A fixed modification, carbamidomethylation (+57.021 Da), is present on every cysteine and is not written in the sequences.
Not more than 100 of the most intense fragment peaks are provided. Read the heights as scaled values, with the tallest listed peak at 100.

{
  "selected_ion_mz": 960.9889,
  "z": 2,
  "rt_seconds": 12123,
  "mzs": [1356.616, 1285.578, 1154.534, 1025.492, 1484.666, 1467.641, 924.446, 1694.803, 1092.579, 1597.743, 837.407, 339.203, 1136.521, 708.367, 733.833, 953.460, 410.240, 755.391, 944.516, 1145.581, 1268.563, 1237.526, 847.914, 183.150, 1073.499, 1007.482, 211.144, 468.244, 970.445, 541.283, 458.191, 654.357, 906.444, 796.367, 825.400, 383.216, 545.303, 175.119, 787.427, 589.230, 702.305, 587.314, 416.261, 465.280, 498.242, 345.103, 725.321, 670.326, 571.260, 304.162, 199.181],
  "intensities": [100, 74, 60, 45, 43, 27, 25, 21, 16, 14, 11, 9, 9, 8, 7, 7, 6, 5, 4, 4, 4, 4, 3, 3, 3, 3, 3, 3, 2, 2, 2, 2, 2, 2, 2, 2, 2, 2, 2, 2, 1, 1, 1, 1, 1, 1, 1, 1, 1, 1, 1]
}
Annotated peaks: 175.119 is y1, 416.261 is y3, 545.303 is y4, 708.367 is y5, 837.407 is y6, 924.446 is y7, 1025.492 is y8, 1154.534 is y9, 1285.578 is y10, 1356.616 is y11, 1484.666 is y12, 1597.743 is y13, 1694.803 is y14, 847.914 is y14²⁺, 906.444 is y7-H2O, 1007.482 is y8-H2O, 1136.521 is y9-H2O, 1268.563 is y10-NH3, 1467.641 is y12-NH3, 733.833 is y12-H2O²⁺, 199.181 is a2, 183.150 is int. LP-CO, 211.144 is int. LP, 339.203 is int. PLQ, 410.240 is int. PLQA, 541.283 is int. PLQAM, 670.326 is int. PLQAME
Best hit: LLPLQAMETSEYEQLR (almost certain)
Formula: C84H137N21O28S; Calculated mass: 1919.9663 Da; Bond coverage: 13 of 15; Precursor neutral mass: 1919.963 Da

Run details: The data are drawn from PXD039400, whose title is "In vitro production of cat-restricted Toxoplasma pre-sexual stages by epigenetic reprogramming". Organisms in this study: Homo sapiens and Toxoplasma gondii RH. Experimental condition: strain: RH AP2XII-1 mAID / AP2XI-2 mAID; material: infected human foreskin fibroblast cells; genotype: AP2XII-1 and AP2XI-2 conditional double knockdown (auxin-inducible degron); treatment: indole-3-acetic acid (AP2 depletion); time: 48 h; medium: DMEM with 10% fetal bovine serum. The proteins were cleaved with trypsin. Measured on Q Exactive HF.